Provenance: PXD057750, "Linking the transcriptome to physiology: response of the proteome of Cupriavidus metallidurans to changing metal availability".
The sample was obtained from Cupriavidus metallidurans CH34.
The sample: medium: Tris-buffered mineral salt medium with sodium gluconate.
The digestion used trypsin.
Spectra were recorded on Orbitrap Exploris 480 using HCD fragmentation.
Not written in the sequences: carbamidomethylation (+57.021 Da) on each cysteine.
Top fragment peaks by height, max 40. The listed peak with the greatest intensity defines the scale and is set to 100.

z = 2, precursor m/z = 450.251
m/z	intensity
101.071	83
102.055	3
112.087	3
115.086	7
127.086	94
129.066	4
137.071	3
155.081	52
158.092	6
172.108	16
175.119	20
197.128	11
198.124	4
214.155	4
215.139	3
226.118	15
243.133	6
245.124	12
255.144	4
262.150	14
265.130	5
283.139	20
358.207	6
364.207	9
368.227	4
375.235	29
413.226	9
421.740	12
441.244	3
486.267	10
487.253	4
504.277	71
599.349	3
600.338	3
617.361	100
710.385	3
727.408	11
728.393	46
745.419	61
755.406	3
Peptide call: GPQIELSR
Estimated confidence: secure, 99%
PTMs: none
Calculated monoisotopic mass: 898.4872 Da
Cleavages seen: 7 of 7
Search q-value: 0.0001
Source protein: Transcription termination/antitermination protein NusA (nusA, Q1LLR5)
Residues: 194-201
Observed mass: 898.487 Da
Order not fixed by the main ion series: none
Ions assigned:
  101.071 immonium Q
  102.055 immonium E
  112.087 immonium R-NH3
  127.086 a2+
  137.071 b2-H2O+
  155.081 b2+
  158.092 y1-NH3+
  175.119 y1+
  198.124 int(PQ-CO)
  215.139 int(IE-CO)
  226.118 int(PQ)
  243.133 int(IE)
  245.124 y2-NH3+
  255.144 a3+
  262.150 y2+
  265.130 b3-H2O+
  283.139 b3+
  358.207 y3-NH3+
  364.207 y6-H2O++
  375.235 y3+
  413.226 y7-NH3++
  421.740 y7++
  441.244 parent-H2O++
  486.267 y4-H2O+
  487.253 y4-NH3+
  504.277 y4+
  599.349 y5-H2O+
  600.338 y5-NH3+
  617.361 y5+
  727.408 y6-H2O+
  728.393 y6-NH3+
  745.419 y6+